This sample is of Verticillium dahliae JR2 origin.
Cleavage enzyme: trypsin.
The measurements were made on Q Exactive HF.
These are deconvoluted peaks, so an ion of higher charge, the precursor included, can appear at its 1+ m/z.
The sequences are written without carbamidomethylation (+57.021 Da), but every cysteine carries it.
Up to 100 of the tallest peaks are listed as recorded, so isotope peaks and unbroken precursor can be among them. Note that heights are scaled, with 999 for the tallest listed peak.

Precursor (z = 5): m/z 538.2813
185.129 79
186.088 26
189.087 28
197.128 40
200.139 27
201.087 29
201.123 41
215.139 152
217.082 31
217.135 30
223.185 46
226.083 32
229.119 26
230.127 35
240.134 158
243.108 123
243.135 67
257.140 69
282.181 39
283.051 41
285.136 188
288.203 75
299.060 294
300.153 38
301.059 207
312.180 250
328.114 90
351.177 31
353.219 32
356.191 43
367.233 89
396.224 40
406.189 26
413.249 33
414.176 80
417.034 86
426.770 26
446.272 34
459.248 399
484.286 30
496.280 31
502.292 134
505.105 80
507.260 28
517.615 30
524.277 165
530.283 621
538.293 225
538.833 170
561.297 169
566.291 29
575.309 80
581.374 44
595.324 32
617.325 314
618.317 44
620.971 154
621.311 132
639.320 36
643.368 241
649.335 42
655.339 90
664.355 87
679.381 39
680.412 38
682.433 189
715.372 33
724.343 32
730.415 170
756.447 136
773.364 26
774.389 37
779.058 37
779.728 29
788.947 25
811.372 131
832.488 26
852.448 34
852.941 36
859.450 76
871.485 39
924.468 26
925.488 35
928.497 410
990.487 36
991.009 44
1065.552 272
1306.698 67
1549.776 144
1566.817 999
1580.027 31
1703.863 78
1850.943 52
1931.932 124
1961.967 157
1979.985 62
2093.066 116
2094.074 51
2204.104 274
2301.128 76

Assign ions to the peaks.
185.129 (int(AL)), 201.123 (int(DL-CO)), 215.139 (int(IE-CO)), 229.119 (int(DL)), 230.127 (y(3)++), 240.134 (b(3)), 243.108 (int(NQ)), 243.135 (int(IE)), 257.140 (int(FH-CO)), 282.181 (int(PAL)), 285.136 (int(FH)), 312.180 (y(2)), 353.219 (b(4)), 356.191 (int(LNQ)), 396.224 (int(PALN)), 414.176 (int(EFH)), 459.248 (y(3)), 524.277 (y(9)-H2O++), 530.283 (y(4)), 561.297 (b(10)++), 595.324 (b(6)), 639.320 (int(PYLQH)), 643.368 (y(5)), 756.447 (y(6)), 779.058 (y(19)+++), 852.448 (y(14)++), 871.485 (y(7)), 928.497 (y(8)), 990.487 (y(16)++), 1065.552 (y(9)), 1306.698 (y(11)), 1549.776 (y(13)-NH3), 1566.817 (y(13)), 1703.863 (y(14)), 1850.943 (y(15)), 1931.932 (b(17)), 1961.967 (y(16)-H2O), 1979.985 (y(16)), 2093.066 (y(17)), 2094.074 (y(17) 13C), 2204.104 (y(18)-NH3)

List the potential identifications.
APALNQIEFHPYLQHGDLLAFHR - almost certain